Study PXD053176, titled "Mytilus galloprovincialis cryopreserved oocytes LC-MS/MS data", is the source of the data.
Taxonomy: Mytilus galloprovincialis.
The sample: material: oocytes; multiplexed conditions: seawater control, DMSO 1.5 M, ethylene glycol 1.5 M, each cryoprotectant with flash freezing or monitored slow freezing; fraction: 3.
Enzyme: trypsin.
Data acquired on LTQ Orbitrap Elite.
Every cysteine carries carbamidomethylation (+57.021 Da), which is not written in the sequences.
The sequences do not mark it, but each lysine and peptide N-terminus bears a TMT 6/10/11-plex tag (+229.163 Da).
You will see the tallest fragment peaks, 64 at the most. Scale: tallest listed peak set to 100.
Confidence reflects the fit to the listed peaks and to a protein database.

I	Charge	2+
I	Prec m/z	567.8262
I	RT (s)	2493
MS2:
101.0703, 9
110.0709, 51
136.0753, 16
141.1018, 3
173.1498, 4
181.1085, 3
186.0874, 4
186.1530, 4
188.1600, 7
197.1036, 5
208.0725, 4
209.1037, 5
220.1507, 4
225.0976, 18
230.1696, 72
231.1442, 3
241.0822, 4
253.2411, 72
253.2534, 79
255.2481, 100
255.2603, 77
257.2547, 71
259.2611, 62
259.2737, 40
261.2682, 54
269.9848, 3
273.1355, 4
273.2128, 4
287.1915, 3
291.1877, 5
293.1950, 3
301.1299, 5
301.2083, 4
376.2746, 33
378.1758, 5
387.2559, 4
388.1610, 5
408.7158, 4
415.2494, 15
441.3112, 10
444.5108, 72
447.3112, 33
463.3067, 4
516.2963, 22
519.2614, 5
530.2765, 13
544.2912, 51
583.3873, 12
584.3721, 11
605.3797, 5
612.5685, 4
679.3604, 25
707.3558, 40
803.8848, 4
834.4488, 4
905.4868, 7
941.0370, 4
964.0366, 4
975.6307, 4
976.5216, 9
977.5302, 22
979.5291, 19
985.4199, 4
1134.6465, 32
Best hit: AGGDQTK, probable
Mods: only the fixed ones | Chemical formula: C42[13C]8H85N11[15N]2O16 | Monoisotopic mass: 1133.6446 Da | Precursor mass error: -6.0 ppm | Intensity explained: 15% | Protein match: Na(+)/H(+) exchange regulatory cofactor NHE-RF1 (MGAL_10B090183, A0A8B6EU84) | Protein positions: 405-411 | Precursor neutral mass: 1133.638 Da
Ions assigned: 101.0703 Q immonium | 230.1696 tag ion | 273.2128 a1 | 301.2083 b1 | 376.2746 y1 | 387.2559 a3 | 415.2494 b3 | 530.2765 b4 | 605.3797 y3 | 834.4488 y6 | 1134.6465 precursor